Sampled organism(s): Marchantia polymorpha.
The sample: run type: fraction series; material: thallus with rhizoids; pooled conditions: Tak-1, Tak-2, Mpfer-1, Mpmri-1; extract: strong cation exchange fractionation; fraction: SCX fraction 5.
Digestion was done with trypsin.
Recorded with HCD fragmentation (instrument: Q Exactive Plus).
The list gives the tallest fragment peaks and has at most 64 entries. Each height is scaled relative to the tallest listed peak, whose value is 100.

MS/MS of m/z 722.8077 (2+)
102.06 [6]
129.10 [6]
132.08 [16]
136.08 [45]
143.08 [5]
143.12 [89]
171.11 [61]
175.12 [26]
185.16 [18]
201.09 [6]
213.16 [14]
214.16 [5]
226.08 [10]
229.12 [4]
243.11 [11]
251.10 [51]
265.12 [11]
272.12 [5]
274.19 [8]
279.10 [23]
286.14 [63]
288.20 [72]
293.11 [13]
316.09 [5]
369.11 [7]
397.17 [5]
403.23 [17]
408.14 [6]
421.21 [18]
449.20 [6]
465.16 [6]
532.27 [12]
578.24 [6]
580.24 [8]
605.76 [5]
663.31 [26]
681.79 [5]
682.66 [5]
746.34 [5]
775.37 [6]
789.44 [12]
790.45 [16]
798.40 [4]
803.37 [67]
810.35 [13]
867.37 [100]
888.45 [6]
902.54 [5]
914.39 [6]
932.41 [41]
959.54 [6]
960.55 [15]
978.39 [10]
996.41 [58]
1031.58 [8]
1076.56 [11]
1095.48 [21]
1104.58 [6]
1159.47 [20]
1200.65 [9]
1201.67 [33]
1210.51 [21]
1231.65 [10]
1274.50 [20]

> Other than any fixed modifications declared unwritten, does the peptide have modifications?
Affirmative: oxidation on M7.

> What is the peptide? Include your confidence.
GLDYEGM[Oxidation]MEDLR (very likely)

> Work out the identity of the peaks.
{"102.06": "immonium E", "136.08": "immonium Y", "143.12": "a2", "171.11": "b2", "175.12": "y1", "229.12": "internal LD", "251.10": "internal DY-CO", "265.12": "internal YE-CO", "279.10": "internal DY", "286.14": "b3", "288.20": "y2", "293.11": "internal YE", "403.23": "y3", "408.14": "internal DYE", "421.21": "a4", "449.20": "b4", "465.16": "internal DYEG", "532.27": "y4", "578.24": "b5", "580.24": "y9^2+", "663.31": "y5", "803.37": "y7-CH4SO", "810.35": "y6", "867.37": "y7", "932.41": "y8-CH4SO", "978.39": "y8-H2O", "996.41": "y8", "1095.48": "y9-CH4SO", "1159.47": "y9", "1210.51": "y10-CH4SO", "1274.50": "y10"}

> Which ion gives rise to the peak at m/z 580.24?
The peak at m/z 580.24 is the ion y9^2+, which here means the last 9 residues (YEGMMEDLR), charge 2+.